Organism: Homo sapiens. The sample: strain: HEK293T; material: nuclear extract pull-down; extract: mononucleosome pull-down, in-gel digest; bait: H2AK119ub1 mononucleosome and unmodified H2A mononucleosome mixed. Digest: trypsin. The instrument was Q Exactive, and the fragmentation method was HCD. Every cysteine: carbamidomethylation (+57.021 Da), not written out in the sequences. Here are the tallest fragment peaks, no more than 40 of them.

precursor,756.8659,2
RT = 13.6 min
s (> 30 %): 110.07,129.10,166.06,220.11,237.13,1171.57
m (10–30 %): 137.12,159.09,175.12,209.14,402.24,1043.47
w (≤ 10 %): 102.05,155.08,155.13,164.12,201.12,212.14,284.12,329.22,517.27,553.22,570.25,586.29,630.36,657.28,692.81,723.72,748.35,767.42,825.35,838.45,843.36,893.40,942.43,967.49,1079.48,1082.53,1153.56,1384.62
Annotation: immonium H (110.07); y1 (175.12); y3 (402.24); y7 (838.45); y8 (967.49); y6 (767.42); precursor-NH3++ (748.35); y9 (1082.53); y4 (517.27); y12++ (692.81); y5 (630.36); y12 (1384.62); immonium E (102.05)
Peptide matches:
1) KGNMDEAHIDQVR	near certain
Mods: none | Molecular formula: C61H101N21O22S | Precursor error: +1.4 ppm | Matched intensity: 19% | Backbone bonds with an ion: 9 of 12 | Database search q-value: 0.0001 | Species: Homo sapiens | Measured neutral mass: 1511.717 Da | Residues whose order the peaks leave open: G2-M4, Q11-V12